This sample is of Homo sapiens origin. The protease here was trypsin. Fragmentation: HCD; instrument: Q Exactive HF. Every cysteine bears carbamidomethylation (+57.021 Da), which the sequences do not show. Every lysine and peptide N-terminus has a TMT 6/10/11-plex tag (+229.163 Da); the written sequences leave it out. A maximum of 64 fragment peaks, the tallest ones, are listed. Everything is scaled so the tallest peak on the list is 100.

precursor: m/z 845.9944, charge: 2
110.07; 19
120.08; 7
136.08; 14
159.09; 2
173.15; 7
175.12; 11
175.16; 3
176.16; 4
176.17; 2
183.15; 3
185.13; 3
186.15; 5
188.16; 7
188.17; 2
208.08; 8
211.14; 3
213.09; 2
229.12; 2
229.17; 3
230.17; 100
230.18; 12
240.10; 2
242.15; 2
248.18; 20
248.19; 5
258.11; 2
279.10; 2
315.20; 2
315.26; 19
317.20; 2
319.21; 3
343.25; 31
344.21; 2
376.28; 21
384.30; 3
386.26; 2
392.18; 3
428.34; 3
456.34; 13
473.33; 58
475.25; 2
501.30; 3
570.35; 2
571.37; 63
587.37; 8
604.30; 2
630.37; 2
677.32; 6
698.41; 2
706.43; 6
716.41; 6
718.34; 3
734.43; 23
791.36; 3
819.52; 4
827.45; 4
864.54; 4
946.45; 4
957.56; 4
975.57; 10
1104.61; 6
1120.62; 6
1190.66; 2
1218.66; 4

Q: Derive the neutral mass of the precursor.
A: The expression (m/z − 1.00728) × 2 evaluates to 1689.974 Da.

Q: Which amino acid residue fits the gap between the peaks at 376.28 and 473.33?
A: The residue mass of proline (P) is 97.05, which matches the gap of 97.05.

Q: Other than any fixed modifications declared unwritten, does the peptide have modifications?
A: Negative.

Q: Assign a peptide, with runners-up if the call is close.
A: LLDYLQENPK
ID confidence: 0.99

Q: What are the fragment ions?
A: tag ion (230.17); b(3) (571.37); y(2) (473.33); b(1) (343.25); b(4) (734.43); y(1) (376.28); a(1) (315.26); Imm-Y (136.08); b(2) (456.34); b(6) (975.57); y(3) (587.37); b(7) (1104.61); a(4) (706.43); y(4) (716.41); y(7) (1120.62); b(8) (1218.66); y(5)-NH3 (827.45); y(6) (957.56); int(LDY) (392.18); a(2) (428.34); int(DY) (279.10); a(8) (1190.66); y(3)-NH3 (570.35); int(LQ) (242.15); y(4)-H2O (698.41); int(QE-H2O) (240.10); int(QE) (258.11); int(LD) (229.12)

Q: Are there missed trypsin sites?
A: The peptide contains none.